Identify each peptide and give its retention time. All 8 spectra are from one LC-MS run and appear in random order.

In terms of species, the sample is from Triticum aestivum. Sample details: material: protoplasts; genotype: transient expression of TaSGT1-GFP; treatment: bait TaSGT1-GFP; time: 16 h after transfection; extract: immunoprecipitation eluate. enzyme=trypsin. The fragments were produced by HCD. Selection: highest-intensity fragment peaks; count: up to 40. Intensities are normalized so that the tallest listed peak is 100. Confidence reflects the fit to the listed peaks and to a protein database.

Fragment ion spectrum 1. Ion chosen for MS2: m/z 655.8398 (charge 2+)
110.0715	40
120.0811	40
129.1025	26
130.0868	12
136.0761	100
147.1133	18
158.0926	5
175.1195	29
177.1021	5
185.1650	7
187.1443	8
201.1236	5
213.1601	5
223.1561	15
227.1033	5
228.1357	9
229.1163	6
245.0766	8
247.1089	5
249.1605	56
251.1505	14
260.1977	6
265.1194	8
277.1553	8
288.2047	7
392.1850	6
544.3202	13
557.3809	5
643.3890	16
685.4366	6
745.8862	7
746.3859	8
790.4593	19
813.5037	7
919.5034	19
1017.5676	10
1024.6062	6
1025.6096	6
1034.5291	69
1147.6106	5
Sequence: YIDEFVQQLR 99%
Fragment matches:
mz,ion
120.0811,F immonium
136.0761,Y immonium
158.0926,y1-NH3
175.1195,y1
228.1357,int(VQ)
245.0766,int(DE)
249.1605,a2
277.1553,b2
288.2047,y2
392.1850,b3
544.3202,y4
643.3890,y5
790.4593,y6
919.5034,y7
1034.5291,y8
1147.6106,y9
RT (min): 47.3

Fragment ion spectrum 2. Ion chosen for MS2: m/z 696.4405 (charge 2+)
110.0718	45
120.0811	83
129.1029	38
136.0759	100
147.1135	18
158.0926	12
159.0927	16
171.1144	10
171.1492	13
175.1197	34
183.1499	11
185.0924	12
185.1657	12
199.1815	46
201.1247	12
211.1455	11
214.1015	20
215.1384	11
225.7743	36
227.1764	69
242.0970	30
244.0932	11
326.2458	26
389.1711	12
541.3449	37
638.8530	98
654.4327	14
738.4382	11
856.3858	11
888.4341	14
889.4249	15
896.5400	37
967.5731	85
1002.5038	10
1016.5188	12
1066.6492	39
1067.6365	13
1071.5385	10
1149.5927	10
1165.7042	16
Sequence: LIVVANQLPVVAR 99%
Fragment matches:
mz,ion
158.0926,y1-NH3
175.1197,y1
199.1815,a2
227.1764,b2
326.2458,b3
541.3449,y5
654.4327,y6
738.4382,b7
896.5400,y8
967.5731,y9
1066.6492,y10
1165.7042,y11
RT (min): 50.7

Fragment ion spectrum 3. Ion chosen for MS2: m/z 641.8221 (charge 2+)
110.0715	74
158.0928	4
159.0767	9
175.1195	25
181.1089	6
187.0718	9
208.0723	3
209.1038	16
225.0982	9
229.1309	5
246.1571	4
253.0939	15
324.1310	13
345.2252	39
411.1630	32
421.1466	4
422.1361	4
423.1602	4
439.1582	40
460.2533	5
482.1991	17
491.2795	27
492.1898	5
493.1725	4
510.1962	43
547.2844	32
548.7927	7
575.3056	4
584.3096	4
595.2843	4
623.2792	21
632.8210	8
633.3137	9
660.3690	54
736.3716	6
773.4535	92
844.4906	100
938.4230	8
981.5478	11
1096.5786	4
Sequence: DADHALLSDVAR 99%
Fragment matches:
mz,ion
110.0715,H immonium
158.0928,y1-NH3
159.0767,a2
175.1195,y1
181.1089,int(HA-CO)
187.0718,b2
209.1038,int(HA)
225.0982,int(DH-CO)
229.1309,y2-NH3
246.1571,y2
253.0939,int(DH)
324.1310,int(ADH)
345.2252,y3
411.1630,a4
421.1466,b4-H2O
439.1582,b4
460.2533,y4
482.1991,a5
491.2795,y9 2+
492.1898,b5-H2O
510.1962,b5
547.2844,y5
548.7927,y10 2+
575.3056,y11-H2O 2+
584.3096,y11 2+
595.2843,a6
623.2792,b6
632.8210,prec-H2O 2+
633.3137,prec-NH3 2+
660.3690,y6
773.4535,y7
844.4906,y8
938.4230,b9
981.5478,y9
1096.5786,y10
RT (min): 32.3

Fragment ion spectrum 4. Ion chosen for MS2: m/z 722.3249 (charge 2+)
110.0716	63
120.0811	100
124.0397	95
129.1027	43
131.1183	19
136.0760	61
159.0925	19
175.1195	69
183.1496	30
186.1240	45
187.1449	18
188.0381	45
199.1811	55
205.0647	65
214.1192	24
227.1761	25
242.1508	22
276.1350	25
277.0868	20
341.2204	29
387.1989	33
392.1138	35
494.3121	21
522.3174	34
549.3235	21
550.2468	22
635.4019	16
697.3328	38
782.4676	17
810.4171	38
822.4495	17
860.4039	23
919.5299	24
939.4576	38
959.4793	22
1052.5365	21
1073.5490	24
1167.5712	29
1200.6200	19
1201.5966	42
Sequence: M[Oxidation]EDLELFYPDR 99%
Fragment matches:
mz,ion
120.0811,F immonium
136.0760,Y immonium
175.1195,y1
277.0868,b2
387.1989,y3
392.1138,b3
697.3328,y5
810.4171,y6
939.4576,y7
1052.5365,y8
1167.5712,y9
Another precursor seems to contribute: IINVIGEPIDERGDINTDHFLPIHR (4+), giving b2 227.1761, b3 341.2204, y4 522.3174, y5 635.4019, y6 782.4676, y7 919.5299
RT (min): 50.3

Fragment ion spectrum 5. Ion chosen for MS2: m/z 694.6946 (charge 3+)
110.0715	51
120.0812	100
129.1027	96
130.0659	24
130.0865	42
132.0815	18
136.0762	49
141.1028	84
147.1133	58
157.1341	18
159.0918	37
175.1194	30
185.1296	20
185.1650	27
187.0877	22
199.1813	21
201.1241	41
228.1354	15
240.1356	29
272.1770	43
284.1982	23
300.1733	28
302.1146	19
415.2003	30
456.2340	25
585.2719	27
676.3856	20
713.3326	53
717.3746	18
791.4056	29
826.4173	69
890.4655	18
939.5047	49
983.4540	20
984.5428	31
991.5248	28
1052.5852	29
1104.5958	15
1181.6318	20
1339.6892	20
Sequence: LWDINTGTELLLQEGHSR 99%
Fragment matches:
mz,ion
110.0715,H immonium
159.0918,W immonium
175.1194,y1
272.1770,a2
300.1733,b2
415.2003,b3
456.2340,y4
585.2719,y5
713.3326,y6
826.4173,y7
939.5047,y8
1052.5852,y9
1181.6318,y10
1339.6892,y12
RT (min): 55.5

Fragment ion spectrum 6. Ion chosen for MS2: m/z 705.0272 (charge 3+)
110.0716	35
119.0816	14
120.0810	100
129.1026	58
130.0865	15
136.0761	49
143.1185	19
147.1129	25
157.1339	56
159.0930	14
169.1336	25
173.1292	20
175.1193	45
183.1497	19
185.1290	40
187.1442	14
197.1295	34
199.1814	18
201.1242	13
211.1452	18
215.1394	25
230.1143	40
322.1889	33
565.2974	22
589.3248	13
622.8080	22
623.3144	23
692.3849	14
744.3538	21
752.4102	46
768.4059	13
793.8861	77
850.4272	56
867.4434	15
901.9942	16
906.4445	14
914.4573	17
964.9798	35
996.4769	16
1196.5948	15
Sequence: ALTQIVQDDVFREFEFR 99%
Fragment matches:
mz,ion
120.0810,F immonium
157.1339,a2
175.1193,y1
185.1290,b2
187.1442,int(LT-CO)
197.1295,int(LT-H2O)
215.1394,int(LT)
230.1143,int(TQ)
322.1889,y2
565.2974,y8 2+
622.8080,y9 2+
623.3144,y9 2+ iso1
744.3538,y11 2+
793.8861,y12 2+
850.4272,y13 2+
914.4573,y14 2+
964.9798,y15 2+
RT (min): 61.8

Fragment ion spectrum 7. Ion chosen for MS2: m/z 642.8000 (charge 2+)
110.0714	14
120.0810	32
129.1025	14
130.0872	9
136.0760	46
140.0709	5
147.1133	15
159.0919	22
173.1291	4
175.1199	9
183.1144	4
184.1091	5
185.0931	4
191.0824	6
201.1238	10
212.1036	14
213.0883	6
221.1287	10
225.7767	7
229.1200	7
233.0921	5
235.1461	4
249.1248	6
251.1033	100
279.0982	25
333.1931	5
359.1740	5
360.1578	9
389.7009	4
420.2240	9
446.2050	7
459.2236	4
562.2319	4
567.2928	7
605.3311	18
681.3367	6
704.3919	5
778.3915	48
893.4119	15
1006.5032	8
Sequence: DYIDPNFSWK 99%
Fragment matches:
mz,ion
120.0810,F immonium
129.1025,y1-H2O
130.0872,y1-NH3
136.0760,Y immonium
147.1133,y1
159.0919,W immonium
184.1091,int(PN-CO)
185.0931,int(DP-CO)
201.1238,int(ID-CO)
212.1036,int(PN)
213.0883,int(DP)
229.1200,int(ID)
251.1033,a2
279.0982,b2
333.1931,y2
359.1740,int(PNF)
389.7009,y6 2+
420.2240,y3
446.2050,int(PNFS)
567.2928,y4
681.3367,y5
778.3915,y6
893.4119,y7
1006.5032,y8
RT (min): 52.6

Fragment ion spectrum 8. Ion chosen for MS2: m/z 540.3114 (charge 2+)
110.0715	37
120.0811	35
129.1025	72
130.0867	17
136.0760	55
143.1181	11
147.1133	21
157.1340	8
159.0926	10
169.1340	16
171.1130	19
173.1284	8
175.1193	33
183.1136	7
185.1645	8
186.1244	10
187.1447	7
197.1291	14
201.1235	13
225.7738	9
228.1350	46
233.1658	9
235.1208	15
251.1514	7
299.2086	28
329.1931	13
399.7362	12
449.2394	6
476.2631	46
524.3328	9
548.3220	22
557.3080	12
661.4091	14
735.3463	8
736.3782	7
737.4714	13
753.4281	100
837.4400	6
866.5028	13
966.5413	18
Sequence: IGGVPVVEGPR 99%
Fragment matches:
mz,ion
143.1181,a2
171.1130,b2
175.1193,y1
228.1350,b3
329.1931,y3
557.3080,y5
753.4281,y7
966.5413,y10
RT (min): 33.5